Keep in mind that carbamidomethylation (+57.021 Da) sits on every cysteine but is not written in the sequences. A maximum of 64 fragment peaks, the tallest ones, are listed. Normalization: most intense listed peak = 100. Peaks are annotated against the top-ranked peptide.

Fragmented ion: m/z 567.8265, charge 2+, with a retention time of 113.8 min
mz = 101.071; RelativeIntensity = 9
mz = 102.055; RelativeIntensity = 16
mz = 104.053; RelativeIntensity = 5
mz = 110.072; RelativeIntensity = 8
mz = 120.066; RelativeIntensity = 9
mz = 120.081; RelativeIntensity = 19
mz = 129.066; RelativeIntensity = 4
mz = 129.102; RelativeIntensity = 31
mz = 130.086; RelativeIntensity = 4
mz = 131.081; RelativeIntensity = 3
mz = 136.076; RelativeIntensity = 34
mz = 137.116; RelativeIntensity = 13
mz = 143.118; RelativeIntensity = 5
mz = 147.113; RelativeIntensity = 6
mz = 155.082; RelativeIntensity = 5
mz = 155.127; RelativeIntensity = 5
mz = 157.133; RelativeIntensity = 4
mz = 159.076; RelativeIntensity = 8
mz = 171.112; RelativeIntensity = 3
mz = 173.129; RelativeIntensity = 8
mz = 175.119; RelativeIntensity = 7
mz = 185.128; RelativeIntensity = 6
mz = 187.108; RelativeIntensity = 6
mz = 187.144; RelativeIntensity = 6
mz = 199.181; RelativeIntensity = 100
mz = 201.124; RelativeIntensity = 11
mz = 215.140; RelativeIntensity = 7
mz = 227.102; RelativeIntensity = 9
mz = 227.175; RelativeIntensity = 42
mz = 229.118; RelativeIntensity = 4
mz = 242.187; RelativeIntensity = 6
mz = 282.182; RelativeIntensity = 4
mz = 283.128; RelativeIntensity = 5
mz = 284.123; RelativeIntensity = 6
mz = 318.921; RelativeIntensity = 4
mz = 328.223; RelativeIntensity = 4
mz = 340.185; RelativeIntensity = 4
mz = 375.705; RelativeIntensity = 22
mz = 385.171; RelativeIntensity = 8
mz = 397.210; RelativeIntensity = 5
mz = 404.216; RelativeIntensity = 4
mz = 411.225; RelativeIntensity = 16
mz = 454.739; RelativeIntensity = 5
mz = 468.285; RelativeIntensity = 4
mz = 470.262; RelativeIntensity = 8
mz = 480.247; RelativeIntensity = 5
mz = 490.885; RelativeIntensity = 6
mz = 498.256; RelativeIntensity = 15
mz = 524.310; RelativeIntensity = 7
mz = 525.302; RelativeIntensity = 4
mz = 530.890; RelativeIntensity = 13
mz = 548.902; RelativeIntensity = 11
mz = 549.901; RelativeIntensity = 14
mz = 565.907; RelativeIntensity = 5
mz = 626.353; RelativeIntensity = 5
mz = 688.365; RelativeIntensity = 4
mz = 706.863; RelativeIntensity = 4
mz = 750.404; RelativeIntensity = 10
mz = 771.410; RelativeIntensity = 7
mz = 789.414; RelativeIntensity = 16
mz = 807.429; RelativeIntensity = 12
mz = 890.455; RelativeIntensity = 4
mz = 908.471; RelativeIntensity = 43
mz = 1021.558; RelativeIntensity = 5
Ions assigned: 120.07 = y1; 283.13 = y2; 411.23 = y3; 524.31 = y4; 750.40 = y6; 375.71 = y6++; 807.43 = y7; 404.22 = y7++; 908.47 = y8; 454.74 = y8++; 1021.56 = y9; 227.18 = b2; 328.22 = b3; 102.06 = y1-H2O; 789.41 = y7-H2O; 890.46 = y8-H2O; 199.18 = a2; 131.08 = internal TG-CO; 155.08 = internal GP; 159.08 = internal TG; 187.14 = internal IT-CO; 215.14 = internal IT; 227.10 = internal PE; 242.19 = internal IK; 284.12 = internal GPE; 340.19 = internal PEI; 385.17 = internal TGPE; 397.21 = internal GPEI; 468.29 = internal PEIK; 136.08 = immonium Y
Potential peptides:
1. IITGPEIKYT (0.99)
Precursor mass error: +4.6 ppm
Share of listed intensity explained: 61%
Bond coverage: 8 of 9
Protein's organism: Homo sapiens
Observed mass: 1133.638 Da
Residues the ladder does not order: P5-E6

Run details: The biological material was derived from Homo sapiens. Sample conditions: material: breast tumour tissue (FFPE) spiked with super-SILAC mix. MS/MS fragmentation: HCD.